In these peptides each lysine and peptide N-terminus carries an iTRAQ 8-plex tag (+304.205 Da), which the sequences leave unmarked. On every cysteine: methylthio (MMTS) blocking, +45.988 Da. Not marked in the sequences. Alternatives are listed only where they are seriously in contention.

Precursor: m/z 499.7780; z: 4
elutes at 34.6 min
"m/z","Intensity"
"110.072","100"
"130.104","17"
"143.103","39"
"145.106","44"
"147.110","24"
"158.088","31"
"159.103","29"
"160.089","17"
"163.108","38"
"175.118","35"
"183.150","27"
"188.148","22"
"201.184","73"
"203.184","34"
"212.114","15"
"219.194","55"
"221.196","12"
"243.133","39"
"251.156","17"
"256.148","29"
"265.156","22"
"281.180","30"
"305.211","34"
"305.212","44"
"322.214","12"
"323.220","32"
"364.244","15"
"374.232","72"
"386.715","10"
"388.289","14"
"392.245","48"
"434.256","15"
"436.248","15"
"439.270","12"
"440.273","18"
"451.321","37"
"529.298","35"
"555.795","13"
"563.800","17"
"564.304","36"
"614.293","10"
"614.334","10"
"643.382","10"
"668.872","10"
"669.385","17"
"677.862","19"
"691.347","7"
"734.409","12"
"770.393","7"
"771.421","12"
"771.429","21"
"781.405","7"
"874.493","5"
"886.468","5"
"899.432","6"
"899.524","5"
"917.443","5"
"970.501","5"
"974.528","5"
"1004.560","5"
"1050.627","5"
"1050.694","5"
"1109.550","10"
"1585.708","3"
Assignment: SHLEVPLEENVNRR (confidence 0.90)
PTMs: only the fixed ones
Elemental formula: C78[13C]7H142N27[15N]O27
Precursor error: +1.2 ppm
Intensity explained: 29%
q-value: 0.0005
From protein: Coiled-coil domain-containing protein 124 (CCDC124, Q96CT7)
Protein positions: 122-135
Precursor neutral mass: 1995.083 Da
Residues whose order the peaks leave open: P6-R13
What each peak is:
  110.07 Imm-H
  175.12 y1
  256.15 b2-H2O(2+)
  265.16 b2(2+)
  305.21 whole tag
  364.24 a1
  392.25 b1
  529.30 b2
  563.80 y9(2+)
  677.86 y11(2+)
  734.41 y12(2+)
  770.39 y6-NH3
  771.43 b4
  899.43 y7-NH3
  1109.55 y9-NH3

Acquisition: The analysed material came from Homo sapiens. Sample conditions: strain: Calu-3; material: cells. enzyme=trypsin. Acquisition instrument: TripleTOF 5600.